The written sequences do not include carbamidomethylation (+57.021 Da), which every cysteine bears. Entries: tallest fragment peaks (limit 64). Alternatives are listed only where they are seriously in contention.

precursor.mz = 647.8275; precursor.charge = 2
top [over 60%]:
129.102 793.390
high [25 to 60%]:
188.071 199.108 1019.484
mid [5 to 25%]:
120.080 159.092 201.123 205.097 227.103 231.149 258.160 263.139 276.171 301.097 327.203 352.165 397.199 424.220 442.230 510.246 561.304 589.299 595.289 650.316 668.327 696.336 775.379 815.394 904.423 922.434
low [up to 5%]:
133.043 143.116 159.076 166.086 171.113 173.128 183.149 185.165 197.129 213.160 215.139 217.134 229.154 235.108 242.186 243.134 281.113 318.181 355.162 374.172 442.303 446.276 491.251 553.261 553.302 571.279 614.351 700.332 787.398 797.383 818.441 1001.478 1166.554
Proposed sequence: KFPEPTKDFW (confidence 95%)
PTMs: none
Formula: C64H87N13O16
Mass error: +0.8 ppm
Explained intensity: 45%
Bond coverage: 8 of 9
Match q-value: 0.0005
Specificity: one end was not made by the enzyme
Order taken from the database: K7-D8
Matched peaks:
  793.390 y6
  1019.484 y8
  327.203 internal PTK
  589.299 internal PTKDF
  442.230 internal PTKD
  205.097 y1
  595.289 y4
  120.080 F immonium
  276.171 b2
  668.327 internal PEPTKD
  159.092 W immonium
  258.160 b2-H2O
  904.423 y7-H2O
  775.379 y6-H2O
  510.246 y8(2+)
  922.434 y7
  352.165 y2
  397.199 y6(2+)
  696.336 y5
  553.302 internal PEPTK
  374.172 internal FPE
  1166.554 y9
  1001.478 y8-H2O

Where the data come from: Source organism: Caenorhabditis elegans. Sample conditions: strain: syp-4::ha(ie29); gfp::cosa-1(meIs8); genotype: HA-tagged SYP-4, GFP-tagged COSA-1; material: meiotic nuclei from germline; time: young adult (48 hours after L1); medium: peptone-enriched nematode growth medium with E. coli OP50; treatment: bait: anti-HA antibody (SYP-4::HA); extract: anti-HA immunoprecipitation, in-gel digestion. The peptides come from proteins digested with chymotrypsin.